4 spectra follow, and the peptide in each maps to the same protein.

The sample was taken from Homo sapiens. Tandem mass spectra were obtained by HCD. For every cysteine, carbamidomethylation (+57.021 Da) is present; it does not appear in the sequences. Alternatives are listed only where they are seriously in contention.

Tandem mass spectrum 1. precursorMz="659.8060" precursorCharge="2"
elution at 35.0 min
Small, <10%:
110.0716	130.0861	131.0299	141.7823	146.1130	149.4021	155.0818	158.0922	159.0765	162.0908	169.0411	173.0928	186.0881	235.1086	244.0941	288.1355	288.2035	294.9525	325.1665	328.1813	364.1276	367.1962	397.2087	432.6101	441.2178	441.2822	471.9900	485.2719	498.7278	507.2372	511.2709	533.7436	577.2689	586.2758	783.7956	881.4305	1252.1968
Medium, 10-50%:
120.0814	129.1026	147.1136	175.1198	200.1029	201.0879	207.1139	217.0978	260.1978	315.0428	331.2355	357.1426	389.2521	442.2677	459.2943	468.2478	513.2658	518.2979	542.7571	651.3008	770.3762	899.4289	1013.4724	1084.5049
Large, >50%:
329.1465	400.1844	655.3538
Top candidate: FSANEDHETIR
Estimated probability: 0.99
Not ruled out: -
Assignments: 110.0716 is immonium H; 120.0814 is immonium F; 158.0922 is y1-NH3; 159.0765 is internal SA; 175.1198 is y1; 186.0881 is internal AN; 207.1139 is a2; 217.0978 is b2-H2O; 235.1086 is b2; 244.0941 is internal NE; 288.1355 is b3-H2O; 288.2035 is y2; 328.1813 is y5++; 389.2521 is y3; 498.7278 is y8-NH3++; 507.2372 is y8++; 518.2979 is y4; 542.7571 is y9++; 577.2689 is y10-H2O++; 586.2758 is y10++; 651.3008 is precursor-NH3++; 655.3538 is y5; 770.3762 is y6; 899.4289 is y7; 1013.4724 is y8; 1084.5049 is y9

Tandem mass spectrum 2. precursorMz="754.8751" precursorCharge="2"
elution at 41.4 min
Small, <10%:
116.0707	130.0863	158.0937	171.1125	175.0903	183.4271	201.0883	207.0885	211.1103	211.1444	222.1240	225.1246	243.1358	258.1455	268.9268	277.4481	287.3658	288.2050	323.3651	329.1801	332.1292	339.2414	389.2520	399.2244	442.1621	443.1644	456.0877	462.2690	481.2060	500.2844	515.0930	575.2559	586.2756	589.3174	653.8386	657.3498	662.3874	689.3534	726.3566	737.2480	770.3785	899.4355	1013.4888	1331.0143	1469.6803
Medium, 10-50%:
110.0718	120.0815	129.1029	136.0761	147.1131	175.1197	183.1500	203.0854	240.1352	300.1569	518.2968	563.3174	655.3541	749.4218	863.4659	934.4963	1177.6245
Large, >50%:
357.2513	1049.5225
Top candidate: MAEKDANSVTSSLR
Estimated probability: 0.99
Not ruled out: -
Assignments: 158.0937 is y1-NH3; 175.0903 is a2; 175.1197 is y1; 203.0854 is b2; 288.2050 is y2; 332.1292 is b3; 462.2690 is y4; 563.3174 is y5; 575.2559 is b5; 589.3174 is y11++; 653.8386 is y12++; 662.3874 is y6; 689.3534 is y13++; 749.4218 is y7; 863.4659 is y8; 934.4963 is y9; 1049.5225 is y10; 1177.6245 is y11

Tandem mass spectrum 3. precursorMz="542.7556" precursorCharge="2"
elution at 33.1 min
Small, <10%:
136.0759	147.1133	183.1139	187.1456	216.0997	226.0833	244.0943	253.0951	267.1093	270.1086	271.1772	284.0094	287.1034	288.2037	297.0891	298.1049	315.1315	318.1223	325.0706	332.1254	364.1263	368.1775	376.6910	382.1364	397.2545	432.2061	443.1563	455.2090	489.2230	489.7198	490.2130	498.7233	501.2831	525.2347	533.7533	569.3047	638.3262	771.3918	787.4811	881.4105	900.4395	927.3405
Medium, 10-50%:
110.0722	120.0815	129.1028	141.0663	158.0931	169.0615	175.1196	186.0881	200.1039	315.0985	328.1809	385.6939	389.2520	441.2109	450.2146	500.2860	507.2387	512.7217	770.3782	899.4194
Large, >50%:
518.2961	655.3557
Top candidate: ANEDHETIR
Estimated probability: 0.99
Not ruled out: -
Assignments: 110.0722 is immonium H; 158.0931 is a2; 169.0615 is b2-NH3; 175.1196 is y1; 186.0881 is b2; 216.0997 is internal NE-CO; 226.0833 is internal NE-H2O; 244.0943 is internal NE; 253.0951 is internal DH; 267.1093 is internal HE; 271.1772 is y2-NH3; 288.2037 is y2; 298.1049 is b3-NH3; 315.1315 is b3; 328.1809 is y5++; 364.1263 is internal EDH-H2O; 376.6910 is y6-H2O++; 382.1364 is internal EDH; 385.6939 is y6++; 389.2520 is y3; 441.2109 is y7-H2O++; 450.2146 is y7++; 498.7233 is y8-NH3++; 500.2860 is y4-H2O; 507.2387 is y8++; 518.2961 is y4; 533.7533 is precursor-H2O++; 638.3262 is y5-NH3; 655.3557 is y5; 770.3782 is y6; 881.4105 is y7-H2O; 899.4194 is y7

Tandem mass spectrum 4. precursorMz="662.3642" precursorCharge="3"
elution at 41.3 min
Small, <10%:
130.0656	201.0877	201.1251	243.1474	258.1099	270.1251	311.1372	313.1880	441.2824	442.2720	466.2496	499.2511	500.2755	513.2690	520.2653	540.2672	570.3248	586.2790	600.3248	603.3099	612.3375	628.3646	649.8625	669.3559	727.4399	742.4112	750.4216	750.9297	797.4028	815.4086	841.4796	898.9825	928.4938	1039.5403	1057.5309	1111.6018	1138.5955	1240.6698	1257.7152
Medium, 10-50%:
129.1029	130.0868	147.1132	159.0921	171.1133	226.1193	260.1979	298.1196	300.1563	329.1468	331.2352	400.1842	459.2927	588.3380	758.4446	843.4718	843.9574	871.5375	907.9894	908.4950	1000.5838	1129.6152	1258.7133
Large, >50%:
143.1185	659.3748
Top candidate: AVEWNKKEELVAEQALK
Estimated probability: 0.99
Not ruled out: -
Assignments: 129.1029 is y1-H2O; 130.0868 is y1-NH3; 143.1185 is a2; 147.1132 is y1; 159.0921 is immonium W; 171.1133 is b2; 201.0877 is internal AE; 243.1474 is internal NK; 258.1099 is internal EQ; 260.1979 is y2; 300.1563 is b3; 311.1372 is internal AEQ-H2O; 313.1880 is internal QAL; 329.1468 is internal AEQ; 331.2352 is y3; 400.1842 is internal AEQA; 441.2824 is y4-H2O; 442.2720 is y4-NH3; 459.2927 is y4; 500.2755 is internal KEEL; 570.3248 is y5-H2O; 588.3380 is y5; 659.3748 is y6; 750.4216 is y13++; 750.9297 is y13++ isotope; 758.4446 is y7; 843.4718 is y14++; 898.9825 is y15-H2O++; 907.9894 is y15++; 908.4950 is y15++ isotope; 1111.6018 is y10-H2O; 1129.6152 is y10; 1257.7152 is y11; 1258.7133 is y11 isotope

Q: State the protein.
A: eIF5-mimic protein 1 (BZW2, Q9Y6E2).

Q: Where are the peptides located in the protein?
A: FSANEDHETIR (99-109), ANEDHETIR (101-109), MAEKDANSVTSSLR (195-208), AVEWNKKEELVAEQALK (304-320).

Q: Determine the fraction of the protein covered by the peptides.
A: 10%, that is 42 of 419 residues.